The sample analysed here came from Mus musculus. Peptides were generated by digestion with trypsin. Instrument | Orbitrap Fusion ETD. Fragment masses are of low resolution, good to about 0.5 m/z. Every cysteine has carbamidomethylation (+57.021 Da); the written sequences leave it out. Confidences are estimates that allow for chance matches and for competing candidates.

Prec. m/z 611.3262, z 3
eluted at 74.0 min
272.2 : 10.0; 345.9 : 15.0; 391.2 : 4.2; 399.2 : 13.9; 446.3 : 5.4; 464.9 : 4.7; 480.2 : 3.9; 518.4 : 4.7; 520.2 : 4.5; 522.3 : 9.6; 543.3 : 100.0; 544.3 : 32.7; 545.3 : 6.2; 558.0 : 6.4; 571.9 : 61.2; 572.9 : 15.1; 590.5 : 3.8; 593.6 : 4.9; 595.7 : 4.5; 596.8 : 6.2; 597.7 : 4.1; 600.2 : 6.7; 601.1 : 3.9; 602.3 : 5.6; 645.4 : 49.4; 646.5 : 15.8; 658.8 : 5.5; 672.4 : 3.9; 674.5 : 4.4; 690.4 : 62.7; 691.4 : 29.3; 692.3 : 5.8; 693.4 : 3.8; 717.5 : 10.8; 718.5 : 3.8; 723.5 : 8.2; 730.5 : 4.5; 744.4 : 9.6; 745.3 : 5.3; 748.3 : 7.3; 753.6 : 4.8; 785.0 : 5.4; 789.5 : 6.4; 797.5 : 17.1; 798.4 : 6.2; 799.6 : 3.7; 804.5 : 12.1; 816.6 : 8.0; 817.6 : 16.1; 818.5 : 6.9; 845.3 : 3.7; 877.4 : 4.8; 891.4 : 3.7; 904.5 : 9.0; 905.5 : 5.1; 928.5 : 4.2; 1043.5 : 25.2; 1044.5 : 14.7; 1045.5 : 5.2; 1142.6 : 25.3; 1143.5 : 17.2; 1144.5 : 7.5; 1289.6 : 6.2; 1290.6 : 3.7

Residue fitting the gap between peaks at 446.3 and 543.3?
Gap of 97.0 observed, consistent with residue mass 97.1 for proline (P).

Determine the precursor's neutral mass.
Using (m/z − 1.00728) × 3, the mass is 1830.957 Da.

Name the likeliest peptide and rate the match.
1) VVAEPTSLMDVFPTVAR [0.99]

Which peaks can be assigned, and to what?
543.3 = y5, 690.4 = y6, 571.9 = b11 2+, 645.4 = b12 2+, 544.3 = y5 M+1, 691.4 = y6 M+1, 1142.6 = b11, 1043.5 = b10, 1143.5 = b11 M+1, 797.5 = b8, 817.6 = y15 2+, 345.9 = y6 2+, 1044.5 = b10 M+1, 399.2 = b4, 717.5 = y13 2+, 272.2 = y5 2+, 522.3 = b10 2+, 744.4 = b14 2+, 904.5 = y8, 789.5 = y7, 798.4 = b8 M+1, 1289.6 = b12, 446.3 = y4, 905.5 = y8 M+1, 518.4 = y9 2+, 464.9 = b9 2+, 928.5 = b9, 672.4 = y6-H2O, 1290.6 = b12 M+1

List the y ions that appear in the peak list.
y4, y5, y6, y7, y8, y9, y13 and y15.

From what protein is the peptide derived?
Steryl-sulfatase (Sts, P50427), residues 401 to 417.

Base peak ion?
m/z 543.3 is assigned as y5, that is, the last 5 residues (PTVAR), charge 1+.

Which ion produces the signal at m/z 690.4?
Ion y6 is the peak at m/z 690.4: the last 6 residues (FPTVAR), charge 1+.